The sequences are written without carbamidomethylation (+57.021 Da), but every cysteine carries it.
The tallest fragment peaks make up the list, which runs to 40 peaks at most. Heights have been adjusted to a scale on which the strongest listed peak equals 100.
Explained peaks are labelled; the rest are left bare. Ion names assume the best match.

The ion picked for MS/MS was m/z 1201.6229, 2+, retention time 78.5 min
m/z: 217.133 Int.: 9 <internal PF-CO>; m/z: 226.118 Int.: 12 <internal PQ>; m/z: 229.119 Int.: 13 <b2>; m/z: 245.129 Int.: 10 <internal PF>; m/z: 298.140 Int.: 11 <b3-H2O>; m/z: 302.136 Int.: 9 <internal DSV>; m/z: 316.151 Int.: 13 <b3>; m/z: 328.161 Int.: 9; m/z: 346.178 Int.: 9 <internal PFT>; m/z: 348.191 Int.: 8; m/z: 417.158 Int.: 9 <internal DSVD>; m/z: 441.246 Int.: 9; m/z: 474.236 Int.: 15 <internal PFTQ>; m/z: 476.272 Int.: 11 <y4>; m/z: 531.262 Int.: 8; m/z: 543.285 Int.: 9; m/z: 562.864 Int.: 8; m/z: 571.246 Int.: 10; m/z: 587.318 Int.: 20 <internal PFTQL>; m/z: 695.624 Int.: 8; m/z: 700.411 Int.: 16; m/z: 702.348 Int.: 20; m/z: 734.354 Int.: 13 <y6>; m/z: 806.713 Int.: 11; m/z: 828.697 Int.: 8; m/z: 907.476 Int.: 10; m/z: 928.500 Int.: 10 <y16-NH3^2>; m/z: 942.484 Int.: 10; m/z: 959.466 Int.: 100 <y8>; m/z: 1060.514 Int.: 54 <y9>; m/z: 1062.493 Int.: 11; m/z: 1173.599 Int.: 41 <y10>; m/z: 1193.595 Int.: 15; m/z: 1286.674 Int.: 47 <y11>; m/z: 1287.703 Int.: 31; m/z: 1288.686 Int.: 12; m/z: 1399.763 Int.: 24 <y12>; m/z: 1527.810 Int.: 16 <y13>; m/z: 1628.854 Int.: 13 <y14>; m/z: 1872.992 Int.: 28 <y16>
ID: IDSVDPFTQLLLTPQEESIEK
Conf.: 99%
Lower-ranked matches: none found
Modified residues: none
Monoisotopic mass: 2401.2264 Da
Share of listed intensity explained: 69%
Bond coverage: 12 of 20
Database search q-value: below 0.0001
Measured neutral mass: 2401.231 Da

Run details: Digestion enzyme: trypsin. The fragmentation method was HCD.